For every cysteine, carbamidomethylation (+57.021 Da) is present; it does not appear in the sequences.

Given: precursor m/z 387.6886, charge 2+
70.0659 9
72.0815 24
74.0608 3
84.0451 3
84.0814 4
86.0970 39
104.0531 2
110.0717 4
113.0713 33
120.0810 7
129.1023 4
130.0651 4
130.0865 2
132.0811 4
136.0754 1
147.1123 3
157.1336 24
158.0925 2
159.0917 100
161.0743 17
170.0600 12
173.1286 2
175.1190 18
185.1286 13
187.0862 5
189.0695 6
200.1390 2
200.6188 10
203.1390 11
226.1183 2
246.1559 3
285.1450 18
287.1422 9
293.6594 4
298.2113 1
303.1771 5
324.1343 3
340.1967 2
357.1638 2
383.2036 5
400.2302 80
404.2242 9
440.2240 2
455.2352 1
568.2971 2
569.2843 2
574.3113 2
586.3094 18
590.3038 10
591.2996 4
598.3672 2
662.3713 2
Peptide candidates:
  GMWPGAR (confidence 0.99)
Mods: none
Intensity explained: 54%
Cleavages seen: 5 of 6
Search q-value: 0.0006
Measured neutral mass: 773.363 Da
Fragment matches: 175.1190 [y1], 246.1559 [y2], 303.1771 [y3], 400.2302 [y4], 200.6188 [y4(2+)], 586.3094 [y5], 293.6594 [y5(2+)], 189.0695 [b2], 158.0925 [y1-17], 383.2036 [y4-17], 569.2843 [y5-17], 285.1450 [y5-17(2+)], 161.0743 [a2], 226.1183 [PGA internal], 70.0659 [immonium P], 104.0531 [immonium M], 159.0917 [immonium W]

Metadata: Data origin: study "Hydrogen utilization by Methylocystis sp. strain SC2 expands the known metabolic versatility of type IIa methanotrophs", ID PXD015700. Organism: Methylocystis hydrogenophila. Digestion enzyme: trypsin. Instrument: Q Exactive.